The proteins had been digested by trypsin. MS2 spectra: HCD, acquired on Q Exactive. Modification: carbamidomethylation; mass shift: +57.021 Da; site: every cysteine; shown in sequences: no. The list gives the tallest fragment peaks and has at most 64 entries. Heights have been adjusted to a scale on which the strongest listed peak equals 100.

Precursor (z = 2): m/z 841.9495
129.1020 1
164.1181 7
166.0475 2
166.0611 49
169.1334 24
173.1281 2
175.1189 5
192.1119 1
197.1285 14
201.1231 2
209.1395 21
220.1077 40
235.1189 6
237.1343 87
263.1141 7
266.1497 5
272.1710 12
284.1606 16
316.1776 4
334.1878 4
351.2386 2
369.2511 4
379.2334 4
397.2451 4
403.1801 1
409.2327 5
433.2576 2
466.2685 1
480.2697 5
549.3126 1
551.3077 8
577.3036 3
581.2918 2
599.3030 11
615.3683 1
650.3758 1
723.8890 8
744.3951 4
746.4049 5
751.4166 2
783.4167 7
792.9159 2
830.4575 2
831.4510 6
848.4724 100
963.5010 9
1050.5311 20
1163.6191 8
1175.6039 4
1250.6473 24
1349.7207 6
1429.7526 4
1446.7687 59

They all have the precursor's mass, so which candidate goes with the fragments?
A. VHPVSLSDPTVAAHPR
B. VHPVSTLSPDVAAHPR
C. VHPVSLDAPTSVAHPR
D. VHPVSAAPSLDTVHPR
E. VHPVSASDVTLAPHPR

Answer: A, VHPVSLSDPTVAAHPR. In terms of matched b and y ions, the counts are 18 for A, 14 for B, 13 for C, 13 for D and 11 for E.

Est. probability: 0.99
Peak identities:
int. PV-CO	169.1334
int. SL-CO	173.1281
y1	175.1189
int. PV	197.1285
int. SL	201.1231
a2	209.1395
int. HP	235.1189
b2	237.1343
int. PVS-H2O	266.1497
y2	272.1710
int. PVS	284.1606
b3-H2O	316.1776
b3	334.1878
int. PVSL	397.2451
int. SLSD	403.1801
y3	409.2327
b4	433.2576
y4	480.2697
y5	551.3077
int. PVSLSD	599.3030
b6-H2O	615.3683
y6	650.3758
y14++	723.8890
y7	751.4166
y15-H2O++	783.4167
y8-H2O	830.4575
y8-NH3	831.4510
y8	848.4724
y9	963.5010
y10	1050.5311
y11	1163.6191
y12	1250.6473
y13	1349.7207
y14-NH3	1429.7526
y14	1446.7687